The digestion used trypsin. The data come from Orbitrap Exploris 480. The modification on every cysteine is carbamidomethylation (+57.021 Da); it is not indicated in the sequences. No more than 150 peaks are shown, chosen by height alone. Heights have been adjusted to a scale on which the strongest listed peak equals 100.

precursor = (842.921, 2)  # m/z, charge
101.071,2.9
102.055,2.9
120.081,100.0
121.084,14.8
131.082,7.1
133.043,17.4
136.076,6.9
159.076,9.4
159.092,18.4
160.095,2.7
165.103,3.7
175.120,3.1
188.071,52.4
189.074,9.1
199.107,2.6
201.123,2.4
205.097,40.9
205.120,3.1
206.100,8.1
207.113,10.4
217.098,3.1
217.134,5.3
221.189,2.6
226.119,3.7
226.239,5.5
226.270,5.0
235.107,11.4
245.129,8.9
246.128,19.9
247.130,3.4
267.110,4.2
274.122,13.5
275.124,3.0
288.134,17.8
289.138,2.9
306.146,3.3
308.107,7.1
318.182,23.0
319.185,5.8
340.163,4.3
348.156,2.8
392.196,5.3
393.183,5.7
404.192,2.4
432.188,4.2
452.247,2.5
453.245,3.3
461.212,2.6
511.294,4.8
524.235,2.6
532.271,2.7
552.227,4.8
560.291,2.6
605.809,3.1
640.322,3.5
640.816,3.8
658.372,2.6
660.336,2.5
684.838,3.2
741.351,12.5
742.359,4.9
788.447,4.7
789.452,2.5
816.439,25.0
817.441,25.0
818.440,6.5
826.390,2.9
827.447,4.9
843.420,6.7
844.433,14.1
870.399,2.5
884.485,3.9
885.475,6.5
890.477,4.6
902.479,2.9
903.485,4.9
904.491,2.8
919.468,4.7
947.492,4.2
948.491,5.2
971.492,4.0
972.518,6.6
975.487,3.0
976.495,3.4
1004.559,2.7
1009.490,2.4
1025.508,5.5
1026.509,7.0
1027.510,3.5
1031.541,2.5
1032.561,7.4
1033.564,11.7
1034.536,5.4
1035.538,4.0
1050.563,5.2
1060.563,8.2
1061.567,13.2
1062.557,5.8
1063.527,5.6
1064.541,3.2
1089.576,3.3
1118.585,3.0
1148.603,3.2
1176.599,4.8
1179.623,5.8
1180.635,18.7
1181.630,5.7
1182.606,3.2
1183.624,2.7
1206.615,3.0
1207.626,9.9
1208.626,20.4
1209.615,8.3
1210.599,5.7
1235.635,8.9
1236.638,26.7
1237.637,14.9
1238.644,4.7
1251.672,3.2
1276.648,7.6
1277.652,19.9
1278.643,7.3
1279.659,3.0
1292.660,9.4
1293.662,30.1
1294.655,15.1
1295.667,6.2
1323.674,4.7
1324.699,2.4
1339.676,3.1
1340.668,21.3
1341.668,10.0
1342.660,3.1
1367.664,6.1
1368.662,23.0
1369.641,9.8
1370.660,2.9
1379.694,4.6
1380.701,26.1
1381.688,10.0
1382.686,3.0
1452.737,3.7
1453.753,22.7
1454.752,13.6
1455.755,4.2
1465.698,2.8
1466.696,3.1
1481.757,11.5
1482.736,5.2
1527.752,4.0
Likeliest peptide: ASFSGPLRPFFCLW (confidence 0.99)
Backbone bonds with an ion: 10 of 13; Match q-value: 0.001; Measured neutral mass: 1683.827 Da; Residues the ladder does not order: A1-S2, P6-L7, P9-F10
Fragment annotation:
m/z 120.081: imm. F
m/z 121.084: imm. F M+1
m/z 131.082: a2
m/z 133.043: imm. C(cam)
m/z 159.076: b2
m/z 159.092: imm. W
m/z 160.095: imm. W M+1
m/z 205.097: y1
m/z 206.100: y1 M+1
m/z 288.134: b3-H2O
m/z 289.138: b3-H2O M+1
m/z 306.146: b3
m/z 318.182: y2
m/z 319.185: y2 M+1
m/z 392.196: int. PFF
m/z 432.188: b5-H2O
m/z 552.227: int. PFFC
m/z 660.336: b7
m/z 788.447: a8
m/z 789.452: a8 M+1
m/z 816.439: b8
m/z 817.441: b8 M+1
m/z 818.440: b8 M+2
m/z 1025.508: y7
m/z 1026.509: y7 M+1
m/z 1027.510: y7 M+2
m/z 1032.561: a10
m/z 1060.563: b10
m/z 1207.626: b11
m/z 1235.635: y9
m/z 1292.660: y10
m/z 1367.664: b12
m/z 1379.694: y11